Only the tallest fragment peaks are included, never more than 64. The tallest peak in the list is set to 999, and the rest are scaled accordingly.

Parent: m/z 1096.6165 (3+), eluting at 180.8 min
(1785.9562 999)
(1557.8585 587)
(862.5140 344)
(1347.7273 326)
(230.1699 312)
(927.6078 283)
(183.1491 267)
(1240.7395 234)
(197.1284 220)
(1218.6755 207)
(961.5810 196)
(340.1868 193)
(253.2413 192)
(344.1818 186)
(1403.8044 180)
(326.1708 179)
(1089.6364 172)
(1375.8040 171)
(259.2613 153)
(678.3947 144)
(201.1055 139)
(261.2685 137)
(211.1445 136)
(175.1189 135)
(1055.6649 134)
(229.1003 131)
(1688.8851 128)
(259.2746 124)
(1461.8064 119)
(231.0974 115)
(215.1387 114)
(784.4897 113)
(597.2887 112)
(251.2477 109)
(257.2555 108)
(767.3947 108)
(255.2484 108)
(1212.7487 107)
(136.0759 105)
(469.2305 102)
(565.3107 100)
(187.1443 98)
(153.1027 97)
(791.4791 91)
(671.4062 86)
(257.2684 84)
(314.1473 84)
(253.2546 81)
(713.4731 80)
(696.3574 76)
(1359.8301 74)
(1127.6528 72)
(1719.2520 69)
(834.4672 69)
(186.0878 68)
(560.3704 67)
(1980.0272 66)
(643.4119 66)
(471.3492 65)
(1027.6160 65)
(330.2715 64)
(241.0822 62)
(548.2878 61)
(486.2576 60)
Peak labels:
1785.9562: y16
1557.8585: y14
862.5140: y8
1347.7273: y12
230.1699: tag ion
927.6078: b6
183.1491: int. PI-CO
1240.7395: b9
197.1284: b2-H2O
1218.6755: y11
961.5810: y9
340.1868: int. PIE
344.1818: b3
1403.8044: b10
326.1708: b3-H2O
1089.6364: y10
678.3947: y6
201.1055: int. PM-CO
211.1445: int. PI
175.1189: y1
1055.6649: b7
229.1003: int. PM
1688.8851: y15
231.0974: int. TE
215.1387: b2
597.2887: int. PIEEQ
1212.7487: a9
136.0759: immonium Y
469.2305: int. PIEE
565.3107: y5
187.1443: a2
791.4791: y7
671.4062: int. K[TMT6plex]QGQ
314.1473: int. QGQ
713.4731: int. ELLK[TMT6plex]
696.3574: int. PIEEQV
186.0878: int. QG
471.3492: int. LK[TMT6plex]
548.2878: y5-NH3
Ranking:
1) LTELLK[TMT6plex]QGQYVPMPIEEQVAIIYAGVR (99%)
Molecular formula: C148[13C]4H248N35[15N]O42S; Monoisotopic mass: 3286.8202 Da; Precursor error: +2.3 ppm; Explained intensity: 75%; Cleavages seen: 18 of 26; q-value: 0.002; Protein match: ATP synthase subunit alpha (MGAL_10B056553, A0A8B6CRC1); Position in protein: 465-491; Species: Mytilus galloprovincialis; Neutral mass: 3286.828 Da

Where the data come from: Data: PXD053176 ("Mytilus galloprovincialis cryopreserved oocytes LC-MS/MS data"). The sample comes from Mytilus galloprovincialis. Conditions of this sample: material: oocytes; multiplexed conditions: seawater control, DMSO 1.5 M, ethylene glycol 1.5 M, each cryoprotectant with flash freezing or monitored slow freezing; fraction: 8. Digested with trypsin. Measured on LTQ Orbitrap Elite.